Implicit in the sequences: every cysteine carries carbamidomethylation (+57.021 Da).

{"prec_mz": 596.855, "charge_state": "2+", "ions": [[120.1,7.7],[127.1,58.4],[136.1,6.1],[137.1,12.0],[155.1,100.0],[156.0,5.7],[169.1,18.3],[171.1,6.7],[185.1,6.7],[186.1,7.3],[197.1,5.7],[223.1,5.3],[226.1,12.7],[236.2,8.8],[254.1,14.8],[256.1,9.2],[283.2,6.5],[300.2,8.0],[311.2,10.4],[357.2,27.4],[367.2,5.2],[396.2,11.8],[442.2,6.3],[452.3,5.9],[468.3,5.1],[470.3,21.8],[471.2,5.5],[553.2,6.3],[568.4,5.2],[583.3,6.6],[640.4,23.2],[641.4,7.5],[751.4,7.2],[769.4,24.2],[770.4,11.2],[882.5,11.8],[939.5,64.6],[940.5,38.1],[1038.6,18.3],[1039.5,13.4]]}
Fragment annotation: y1 or b2 at 155.1; y9 at 939.5; a2 at 127.1; y9 isotope at 940.5; y3 at 357.2; y7 at 769.4; y6 at 640.4; y4 at 470.3; y10 or b11 at 1038.6; b3 at 254.1; a3 at 226.1; b2-H2O or y1-H2O at 137.1; a5 at 396.2; y8 at 882.5; y7 isotope at 770.4; b4 at 311.2; y2 at 256.1; b3-H2O at 236.2; y6 isotope at 641.4; y7-H2O at 751.4; y5 at 583.3; a4 at 283.2; b6 at 553.2; y8++ at 442.2; y4-H2O at 452.3; y4 isotope at 471.2; y11++ at 568.4
Peptide call: GPVGLEGLLTTK(+8) (99%)
Molecular formula: C47[13C]6H93N11[15N]2O17
Calculated monoisotopic mass: 1191.6954 Da
Backbone bonds with an ion: 9 of 11
Protein match: Delta-1-pyrroline-5-carboxylate synthase (ALDH18A1, P54886)
Observed mass: 1191.695 Da
Stretches of unproven order: P2-V3, T11-K12

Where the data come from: Sample organism: Homo sapiens. Data were collected on Orbitrap Fusion. Expect fragment mass errors of up to 0.5 m/z.